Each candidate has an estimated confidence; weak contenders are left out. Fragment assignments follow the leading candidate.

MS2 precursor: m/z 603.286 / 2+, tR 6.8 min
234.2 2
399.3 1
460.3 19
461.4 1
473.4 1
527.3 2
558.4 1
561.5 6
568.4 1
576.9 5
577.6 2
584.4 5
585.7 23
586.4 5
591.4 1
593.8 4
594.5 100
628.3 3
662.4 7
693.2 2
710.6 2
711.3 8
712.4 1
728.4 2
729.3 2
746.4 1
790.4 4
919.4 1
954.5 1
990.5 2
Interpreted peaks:
  234.2 y2
  460.3 y4
  561.5 y5
  662.4 y6
  790.4 y7
  746.4 b7
  628.3 b6-NH3
  728.4 b7-H2O
  729.3 b7-NH3
  954.5 b9-H2O
  594.5 parent-H2O^2
  461.4 y4 13C
Hits:
  QSAEQTTPESK | 0.99
Formula: C48H80N14O22; Calculated mass: 1204.5572 Da; Share of listed intensity explained: 69%; Bonds covered: 5 of 10; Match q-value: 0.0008; Source protein: Uncharacterized protein (CGI_10018996, K1RWS4); Position in protein: 212-222; Protein's organism: Magallana gigas; Neutral mass: 1204.557 Da; Residues the ladder does not order: Q1-E4, P8-E9, S10-K11

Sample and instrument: The sample was obtained from Magallana gigas. The sample: material: gill mitochondria. The protein sample was treated with trypsin for digestion. Fragmentation used: CID. Low-resolution MS/MS; allow 0.5 m/z on fragment masses.